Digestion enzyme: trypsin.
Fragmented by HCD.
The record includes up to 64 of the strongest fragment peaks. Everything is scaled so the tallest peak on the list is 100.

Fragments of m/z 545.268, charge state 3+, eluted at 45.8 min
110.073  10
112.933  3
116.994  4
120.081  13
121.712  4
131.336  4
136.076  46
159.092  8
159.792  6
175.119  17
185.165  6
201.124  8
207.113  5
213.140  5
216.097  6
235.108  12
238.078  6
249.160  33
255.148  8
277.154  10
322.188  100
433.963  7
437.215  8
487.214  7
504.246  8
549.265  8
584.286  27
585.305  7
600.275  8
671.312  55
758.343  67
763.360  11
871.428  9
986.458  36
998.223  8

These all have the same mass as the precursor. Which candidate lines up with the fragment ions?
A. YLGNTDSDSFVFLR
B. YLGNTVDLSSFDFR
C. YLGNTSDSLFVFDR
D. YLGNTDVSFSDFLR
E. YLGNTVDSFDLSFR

It's B: YLGNTVDLSSFDFR. Matched b and y ions: 3 for A, 11 for B, 4 for C, 5 for D and 7 for E.

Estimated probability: 99%
Peak identities:
175.119,y1
322.188,y2
437.215,y3
584.286,y4
671.312,y5
758.343,y6
871.428,y7
986.458,y8
277.154,b2
549.265,b5
763.360,b7
249.160,a2
201.124,TV internal
207.113,SF-CO internal
216.097,NT internal
235.108,SF internal
120.081,imm. F
136.076,imm. Y